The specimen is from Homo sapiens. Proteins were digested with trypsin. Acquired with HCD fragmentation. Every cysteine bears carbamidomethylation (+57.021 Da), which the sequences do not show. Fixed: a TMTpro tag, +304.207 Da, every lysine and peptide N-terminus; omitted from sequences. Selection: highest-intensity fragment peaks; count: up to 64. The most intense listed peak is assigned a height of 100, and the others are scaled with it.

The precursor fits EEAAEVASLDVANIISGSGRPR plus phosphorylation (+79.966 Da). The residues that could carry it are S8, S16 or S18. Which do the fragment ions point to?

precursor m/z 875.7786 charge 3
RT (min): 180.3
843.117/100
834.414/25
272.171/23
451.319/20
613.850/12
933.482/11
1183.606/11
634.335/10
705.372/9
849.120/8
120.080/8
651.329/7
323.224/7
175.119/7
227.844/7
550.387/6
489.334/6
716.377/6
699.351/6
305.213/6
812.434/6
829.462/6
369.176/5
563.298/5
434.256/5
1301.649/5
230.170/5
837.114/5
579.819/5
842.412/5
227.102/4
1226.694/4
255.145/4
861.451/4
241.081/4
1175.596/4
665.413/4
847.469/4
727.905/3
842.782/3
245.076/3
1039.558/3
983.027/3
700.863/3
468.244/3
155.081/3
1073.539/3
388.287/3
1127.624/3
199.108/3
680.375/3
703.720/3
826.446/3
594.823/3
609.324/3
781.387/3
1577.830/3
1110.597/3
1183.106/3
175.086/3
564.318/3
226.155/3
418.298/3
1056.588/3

Modification at S8 explains y(12)(2+) at 613.850, y(7) at 716.377 and y(8) at 829.462; modification at S16 does not. The ions y(12)(2+) at 613.850, y(7) at 716.377 and y(8) at 829.462 fit S8 and not S18. Site: S8. Peptide: EEAAEVAS[Phospho]LDVANIISGSGRPR.

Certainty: very strong
Interpreted peaks: p-H3PO4(3+) 843.12 | b(5) 834.41 | y(2) 272.17 | y(12)(2+) 613.85 | b(6) 933.48 | b(3) 634.34 | b(4) 705.37 | y(1) 175.12 | y(7) 716.38 | y(7)-NH3 699.35 | whole tag 305.21 | y(8)-NH3 812.43 | y(8) 829.46 | b(2) 563.30 | b(1) 434.26 | b(10)-H3PO4 1301.65 | y(12) 1226.69 | y(2)-NH3 255.15 | y(17)-H3PO4(2+) 847.47 | y(14)(2+) 727.91 | y(10)-NH3 1039.56 | y(20)-H3PO4(2+) 983.03 | b(8)-H3PO4 1073.54 | y(11) 1127.62 | y(11)-NH3 1110.60 | y(11)(2+) 564.32 | y(10) 1056.59